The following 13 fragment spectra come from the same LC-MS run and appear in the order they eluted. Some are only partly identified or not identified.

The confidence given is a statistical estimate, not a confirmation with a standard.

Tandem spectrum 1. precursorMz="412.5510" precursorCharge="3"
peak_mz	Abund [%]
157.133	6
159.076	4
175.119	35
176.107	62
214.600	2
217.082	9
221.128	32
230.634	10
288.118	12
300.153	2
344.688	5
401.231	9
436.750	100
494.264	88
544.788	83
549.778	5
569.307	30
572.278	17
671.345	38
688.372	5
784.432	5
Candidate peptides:
1) FTDAIVERER (confident)
PTMs: none | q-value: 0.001
Annotation: 436.750 (y7²⁺), 494.264 (y8²⁺), 544.788 (y9²⁺), 671.345 (y5-NH3), 175.119 (y1), 221.128 (a2), 572.278 (y4-NH3), 288.118 (int TDA), 230.634 (y3²⁺), 217.082 (int TD), 401.231 (y6²⁺), 688.372 (y5), 344.688 (y5²⁺), 784.432 (y6-NH3), 300.153 (int DAI)

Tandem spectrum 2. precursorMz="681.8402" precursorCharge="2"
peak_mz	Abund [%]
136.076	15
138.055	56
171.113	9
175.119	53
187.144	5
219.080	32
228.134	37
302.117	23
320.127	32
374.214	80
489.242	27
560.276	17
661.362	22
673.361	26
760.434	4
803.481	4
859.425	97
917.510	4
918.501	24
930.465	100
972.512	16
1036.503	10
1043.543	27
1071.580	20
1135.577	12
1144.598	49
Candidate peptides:
1) AM[+15.9949]TLAGELADAQR (confident)
PTMs: oxidation on M2 | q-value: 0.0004
Annotation: 930.465 (y9), 859.425 (y8), 374.214 (y3), 175.119 (y1), 1144.598 (y11), 219.080 (b2), 320.127 (b3), 1043.543 (y10), 489.242 (y4), 673.361 (y6), 302.117 (b3-H2O), 560.276 (y5)

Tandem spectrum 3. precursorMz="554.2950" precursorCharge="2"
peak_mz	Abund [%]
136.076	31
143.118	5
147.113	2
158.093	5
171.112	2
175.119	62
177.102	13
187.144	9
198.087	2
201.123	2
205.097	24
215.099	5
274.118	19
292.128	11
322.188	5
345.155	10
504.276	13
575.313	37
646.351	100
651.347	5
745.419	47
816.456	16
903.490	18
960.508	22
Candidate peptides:
1) FGSAVAATLDR (confident)
PTMs: none | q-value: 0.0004
Annotation: 646.351 (y6), 175.119 (y1), 745.419 (y7), 575.313 (y5), 205.097 (b2), 960.508 (y10), 274.118 (b3-H2O), 903.490 (y9), 816.456 (y8), 504.276 (y4), 177.102 (a2), 292.128 (b3), 345.155 (b4-H2O), 158.093 (y1-NH3), 143.118 (int AV-CO), 171.112 (int AV)

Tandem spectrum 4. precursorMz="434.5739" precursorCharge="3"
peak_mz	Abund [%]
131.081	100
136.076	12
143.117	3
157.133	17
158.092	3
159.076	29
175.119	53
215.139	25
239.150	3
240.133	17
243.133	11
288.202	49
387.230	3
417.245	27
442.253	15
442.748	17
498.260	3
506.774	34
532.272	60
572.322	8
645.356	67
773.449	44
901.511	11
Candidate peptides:
1) SALEQKIDELR (confident)
PTMs: none | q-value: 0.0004
Annotation: 131.081 (a2), 645.356 (y5), 532.272 (y4), 175.119 (y1), 288.202 (y2), 773.449 (y6), 506.774 (y8-H2O²⁺), 159.076 (b2), 417.245 (y3), 215.139 (int LE-CO), 442.748 (y7-NH3²⁺), 442.253 (y7-H2O²⁺), 243.133 (int LE), 901.511 (y7), 572.322 (y9²⁺), 158.092 (y1-NH3), 387.230 (y6²⁺)

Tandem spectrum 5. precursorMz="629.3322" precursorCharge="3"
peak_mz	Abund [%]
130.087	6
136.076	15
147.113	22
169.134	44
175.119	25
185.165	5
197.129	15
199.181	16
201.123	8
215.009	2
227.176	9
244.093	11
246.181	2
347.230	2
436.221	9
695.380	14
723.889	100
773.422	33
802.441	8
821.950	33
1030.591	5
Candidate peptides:
1) AGDPVGPIRFESNQATVK (fairly confident)
PTMs: none | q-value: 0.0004
Annotation: 723.889 (y13²⁺), 169.134 (int PV-CO), 773.422 (y14²⁺), 821.950 (y15²⁺), 147.113 (y1), 197.129 (int PV), 695.380 (y12²⁺), 244.093 (b3), 201.123 (y4-NH3²⁺), 130.087 (y1-NH3), 347.230 (y3), 246.181 (y2)

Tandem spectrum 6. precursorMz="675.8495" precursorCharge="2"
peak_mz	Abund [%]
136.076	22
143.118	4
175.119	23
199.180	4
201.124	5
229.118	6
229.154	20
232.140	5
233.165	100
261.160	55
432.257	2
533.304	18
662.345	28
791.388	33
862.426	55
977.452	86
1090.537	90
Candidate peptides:
1) FLLDAEETTVGR (confident)
PTMs: none | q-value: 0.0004
Annotation: 233.165 (a2), 1090.537 (y10), 977.452 (y9), 862.426 (y8), 261.160 (b2), 791.388 (y7), 662.345 (y6), 175.119 (y1), 533.304 (y5), 229.118 (int LD), 201.124 (int TV), 232.140 (y2), 432.257 (y4)

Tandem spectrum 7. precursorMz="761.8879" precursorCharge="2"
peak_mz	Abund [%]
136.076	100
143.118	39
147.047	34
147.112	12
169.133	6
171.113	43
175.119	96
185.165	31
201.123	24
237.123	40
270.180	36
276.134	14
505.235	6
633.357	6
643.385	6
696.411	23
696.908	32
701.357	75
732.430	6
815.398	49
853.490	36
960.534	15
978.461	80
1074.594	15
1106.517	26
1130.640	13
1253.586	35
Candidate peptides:
1) GLVFQYNPVTNDR (confident)
PTMs: none | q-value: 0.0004
Annotation: 136.076 (immonium Y), 175.119 (y1), 978.461 (y8), 701.357 (y6), 815.398 (y7), 171.113 (b2), 143.118 (a2), 270.180 (b3), 1253.586 (y10), 1106.517 (y9), 201.123 (int VT), 276.134 (int FQ), 505.235 (y4)

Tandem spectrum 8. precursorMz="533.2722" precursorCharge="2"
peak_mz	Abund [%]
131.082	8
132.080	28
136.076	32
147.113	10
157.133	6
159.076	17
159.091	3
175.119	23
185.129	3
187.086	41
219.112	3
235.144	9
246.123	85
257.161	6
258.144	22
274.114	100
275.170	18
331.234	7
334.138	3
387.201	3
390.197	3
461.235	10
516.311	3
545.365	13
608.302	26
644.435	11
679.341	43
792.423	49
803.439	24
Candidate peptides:
1) SWLAFADQK (confident)
PTMs: none | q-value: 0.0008
Annotation: 246.123 (a2), 792.423 (y7), 679.341 (y6), 608.302 (y5), 258.144 (y2-NH3), 275.170 (y2), 461.235 (y4), 147.113 (y1), 257.161 (y2-H2O), 157.133 (int LA-CO), 159.091 (immonium W), 219.112 (int AF), 390.197 (y3), 387.201 (b3), 185.129 (int LA), 334.138 (int FAD)

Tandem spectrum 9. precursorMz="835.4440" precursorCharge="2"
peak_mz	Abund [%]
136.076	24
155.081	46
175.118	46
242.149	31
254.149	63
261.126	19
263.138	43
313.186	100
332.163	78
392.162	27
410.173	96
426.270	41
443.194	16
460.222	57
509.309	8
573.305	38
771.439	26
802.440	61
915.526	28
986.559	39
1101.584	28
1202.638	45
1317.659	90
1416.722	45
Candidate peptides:
1) GPVVDTDAITAEVVAGR (fairly confident)
PTMs: none | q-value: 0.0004
Annotation: 1317.659 (y13), 254.149 (b3), 802.440 (y8), 175.118 (y1), 155.081 (b2), 1202.638 (y12), 1416.722 (y14), 986.559 (y10), 915.526 (y9), 1101.584 (y11)

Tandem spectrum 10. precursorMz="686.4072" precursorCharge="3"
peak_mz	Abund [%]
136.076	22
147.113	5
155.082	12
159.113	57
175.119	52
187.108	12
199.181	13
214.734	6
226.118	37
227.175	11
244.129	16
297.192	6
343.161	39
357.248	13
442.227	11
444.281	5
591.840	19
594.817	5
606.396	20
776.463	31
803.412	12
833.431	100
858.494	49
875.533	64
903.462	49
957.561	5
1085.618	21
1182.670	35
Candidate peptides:
1) APTPKPALVPGAVTEIASPLK (fairly confident)
PTMs: none | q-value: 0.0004
Annotation: 875.533 (b9), 858.494 (y8), 226.118 (int PGA), 1182.670 (y12), 776.463 (b8), 1085.618 (y11), 606.396 (int PKPALV), 591.840 (y12²⁺), 357.248 (y3), 297.192 (int KPA), 444.281 (y4), 147.113 (y1), 957.561 (y9)

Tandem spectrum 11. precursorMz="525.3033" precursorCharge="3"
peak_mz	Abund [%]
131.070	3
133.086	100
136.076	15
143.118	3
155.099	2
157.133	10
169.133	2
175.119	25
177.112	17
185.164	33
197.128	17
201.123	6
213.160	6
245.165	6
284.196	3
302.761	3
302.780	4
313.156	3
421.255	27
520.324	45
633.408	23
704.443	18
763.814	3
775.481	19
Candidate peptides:
1) VLAVTDAEAAIVFVR (confident)
PTMs: none | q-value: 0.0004
Annotation: 520.324 (y4), 185.164 (a2), 421.255 (y3), 175.119 (y1), 633.408 (y5), 775.481 (y7), 704.443 (y6), 213.160 (b2), 201.123 (int VT), 284.196 (b3)

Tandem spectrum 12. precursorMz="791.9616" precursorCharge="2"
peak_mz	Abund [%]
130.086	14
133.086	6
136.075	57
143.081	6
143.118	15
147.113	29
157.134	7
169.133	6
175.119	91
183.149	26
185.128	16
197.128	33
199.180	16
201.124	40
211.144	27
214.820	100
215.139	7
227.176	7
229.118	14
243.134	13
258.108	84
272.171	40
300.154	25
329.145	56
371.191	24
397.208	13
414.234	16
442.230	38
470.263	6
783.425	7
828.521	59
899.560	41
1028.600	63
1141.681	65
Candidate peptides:
1) AADALLEAGVELAIVK (confident)
PTMs: none | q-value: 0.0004
Annotation: 258.108 (b3), 1141.681 (y11), 1028.600 (y10), 828.521 (y8), 329.145 (b4), 899.560 (y9), 201.124 (int VE-CO), 442.230 (b5), 147.113 (y1), 300.154 (int DAL), 371.191 (int ADAL), 414.234 (a5), 185.128 (int AL), 199.180 (int LL-CO), 130.086 (y1-NH3), 229.118 (int VE), 243.134 (int LE), 227.176 (int LL), 157.134 (int AL-CO), 215.139 (int LE-CO), 143.081 (b2)

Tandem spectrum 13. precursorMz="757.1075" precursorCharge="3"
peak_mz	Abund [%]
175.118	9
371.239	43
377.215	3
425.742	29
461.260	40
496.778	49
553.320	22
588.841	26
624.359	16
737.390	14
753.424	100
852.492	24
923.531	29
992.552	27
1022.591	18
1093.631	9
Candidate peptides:
1) VVDAISGLPLGRVAQIPHGTIR (tentative)
Annotation: 496.778 (y9²⁺), 371.239 (y3-H2O), 461.260 (y8²⁺), 992.552 (y9), 852.492 (b9), 1022.591 (b11), 624.359 (y11²⁺), 175.118 (y1)

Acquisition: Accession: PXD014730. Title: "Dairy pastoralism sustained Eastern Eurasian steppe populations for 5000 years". Recorded for this sample: organism: Homo sapiens (ancient); material: dental calculus; extract: demineralized, SP3 protein extraction. Proteins were digested with trypsin. Measurements were performed with Q Exactive as the instrument.